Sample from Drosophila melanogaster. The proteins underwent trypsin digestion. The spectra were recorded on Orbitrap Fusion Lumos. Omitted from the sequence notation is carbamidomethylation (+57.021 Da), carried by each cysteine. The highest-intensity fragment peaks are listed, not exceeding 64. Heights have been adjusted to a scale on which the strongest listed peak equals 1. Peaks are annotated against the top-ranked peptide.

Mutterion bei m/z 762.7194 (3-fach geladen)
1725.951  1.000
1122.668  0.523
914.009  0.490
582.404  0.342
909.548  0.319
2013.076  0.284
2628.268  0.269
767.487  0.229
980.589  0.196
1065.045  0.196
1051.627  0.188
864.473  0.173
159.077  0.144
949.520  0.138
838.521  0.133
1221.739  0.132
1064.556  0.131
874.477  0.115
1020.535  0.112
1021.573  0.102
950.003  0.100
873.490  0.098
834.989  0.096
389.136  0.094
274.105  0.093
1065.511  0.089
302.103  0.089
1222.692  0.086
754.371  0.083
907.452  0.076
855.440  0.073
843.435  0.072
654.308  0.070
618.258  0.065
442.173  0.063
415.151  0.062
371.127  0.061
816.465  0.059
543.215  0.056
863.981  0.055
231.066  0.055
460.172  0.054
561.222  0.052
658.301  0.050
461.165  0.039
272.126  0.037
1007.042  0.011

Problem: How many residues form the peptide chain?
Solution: Its length is 24 residues.

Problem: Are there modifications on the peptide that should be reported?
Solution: No, nothing to report.

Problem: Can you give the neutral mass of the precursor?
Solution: Using (m/z − 1.00728) × 3, the mass is 2285.136 Da.

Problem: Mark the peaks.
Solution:
- b2, 159.08
- DD internal, 231.07
- b3, 274.11
- ADD internal, 302.10
- b4-18, 371.13
- b4, 389.14
- b5, 460.17
- b6-18, 543.22
- b6, 561.22
- y5, 582.40
- y7, 767.49
- y8, 838.52
- y9, 909.55
- y19^2+, 914.01
- y20^2+, 949.52
- y10, 980.59
- y21^2+, 1007.04
- y11, 1051.63
- y22^2+, 1064.56
- y12, 1122.67
- y13, 1221.74
- y18, 1725.95
- y21, 2013.08

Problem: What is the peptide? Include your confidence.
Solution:
1. SADDATGSSCLVAAAAAGQPPIKK: 0.99

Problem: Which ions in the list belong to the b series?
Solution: b2, b3, b4, b5 and b6.